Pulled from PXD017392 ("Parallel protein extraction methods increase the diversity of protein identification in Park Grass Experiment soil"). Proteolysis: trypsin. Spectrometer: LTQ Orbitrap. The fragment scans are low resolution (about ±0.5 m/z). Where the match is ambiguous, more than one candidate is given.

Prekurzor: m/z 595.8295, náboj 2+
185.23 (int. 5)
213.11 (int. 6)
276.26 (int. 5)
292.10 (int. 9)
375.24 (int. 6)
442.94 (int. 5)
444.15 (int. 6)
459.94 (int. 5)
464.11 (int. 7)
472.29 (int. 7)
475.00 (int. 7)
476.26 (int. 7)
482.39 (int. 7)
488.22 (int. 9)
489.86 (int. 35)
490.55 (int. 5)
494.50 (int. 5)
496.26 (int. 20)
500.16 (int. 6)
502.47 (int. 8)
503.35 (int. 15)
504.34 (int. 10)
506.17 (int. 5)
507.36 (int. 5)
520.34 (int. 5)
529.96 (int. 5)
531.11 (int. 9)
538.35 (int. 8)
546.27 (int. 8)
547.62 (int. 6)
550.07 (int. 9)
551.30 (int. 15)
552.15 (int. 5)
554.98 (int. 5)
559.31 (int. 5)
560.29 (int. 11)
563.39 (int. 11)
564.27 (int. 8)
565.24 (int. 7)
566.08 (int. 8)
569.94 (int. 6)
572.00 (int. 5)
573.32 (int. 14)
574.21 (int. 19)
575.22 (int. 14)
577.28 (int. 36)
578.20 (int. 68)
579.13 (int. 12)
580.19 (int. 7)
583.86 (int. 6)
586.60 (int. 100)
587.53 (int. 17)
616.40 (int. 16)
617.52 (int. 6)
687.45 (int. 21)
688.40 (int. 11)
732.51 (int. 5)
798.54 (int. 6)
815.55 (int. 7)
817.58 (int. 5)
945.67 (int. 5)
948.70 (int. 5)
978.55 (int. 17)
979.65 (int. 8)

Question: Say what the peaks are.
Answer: y4 503.35, y5 +L 616.40, y6 +A 687.45, y7 +Q 815.55, y8 +Y 978.55, y8²⁺ 489.86, b2 +IV 213.11, b4 +YQ 504.34, b7 +ALE 817.58, b8 +Q 945.67, y7-NH3 798.54, a2 185.23, a4 476.26, p-H2O²⁺ 586.60, y5 iso1 617.52, y8 iso1 979.65

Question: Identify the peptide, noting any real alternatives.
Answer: IVYQALEQAR
Match confidence: almost certain, 99%
Competing matches: none close

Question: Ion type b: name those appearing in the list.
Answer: b2, b4, b7 and b8.